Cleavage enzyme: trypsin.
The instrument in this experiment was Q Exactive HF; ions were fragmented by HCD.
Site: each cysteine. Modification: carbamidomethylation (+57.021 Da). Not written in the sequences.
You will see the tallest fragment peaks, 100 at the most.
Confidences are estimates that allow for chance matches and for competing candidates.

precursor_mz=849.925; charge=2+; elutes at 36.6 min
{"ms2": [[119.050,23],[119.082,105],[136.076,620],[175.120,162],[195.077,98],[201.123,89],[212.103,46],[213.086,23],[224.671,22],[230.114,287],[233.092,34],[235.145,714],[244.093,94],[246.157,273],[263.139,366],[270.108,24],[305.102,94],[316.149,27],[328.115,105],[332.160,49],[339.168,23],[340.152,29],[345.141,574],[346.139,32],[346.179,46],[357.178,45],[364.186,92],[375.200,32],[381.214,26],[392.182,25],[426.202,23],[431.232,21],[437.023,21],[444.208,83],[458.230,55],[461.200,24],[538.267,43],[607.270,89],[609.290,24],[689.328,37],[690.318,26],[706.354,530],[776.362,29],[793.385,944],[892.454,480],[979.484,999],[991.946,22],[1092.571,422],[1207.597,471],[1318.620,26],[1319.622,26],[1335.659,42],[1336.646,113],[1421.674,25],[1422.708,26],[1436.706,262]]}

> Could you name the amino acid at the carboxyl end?
It is arginine (R).

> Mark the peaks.
175.120 [y1], 246.157 [y2], 375.200 [y3], 538.267 [y4], 706.354 [y6], 793.385 [y7], 892.454 [y8], 979.484 [y9], 1092.571 [y10], 1207.597 [y11], 1335.659 [y12], 1436.706 [y13], 263.139 [b2], 364.186 [b3], 607.270 [b5], 689.328 [y6-NH3], 776.362 [y7-NH3], 1318.620 [y12-NH3], 346.179 [b3-H2O], 235.145 [a2], 201.123 [internal VT], 212.103 [internal TQ-H2O], 230.114 [internal TQ], 244.093 [internal QD], 316.149 [internal DLS], 332.160 [internal PAY], 345.141 [internal TQD], 357.178 [internal QDL], 444.208 [internal VTQD], 461.200 [internal PAYE], 136.076 [imm Y], 1319.622 [y12-NH3 isotope]

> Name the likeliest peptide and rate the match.
YVTQDLSVSPAYEAR
Match confidence: high
Next best: none

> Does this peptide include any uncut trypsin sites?
Missed cleavages: none.

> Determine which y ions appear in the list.
y1, y2, y3, y4, y6, y7, y8, y9, y10, y11, y12 and y13.

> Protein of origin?
1,4-alpha-glucan-branching enzyme (SMACR_04163, A0A8S8ZS78), residues 163 to 177.

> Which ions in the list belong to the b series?
b2, b3 and b5.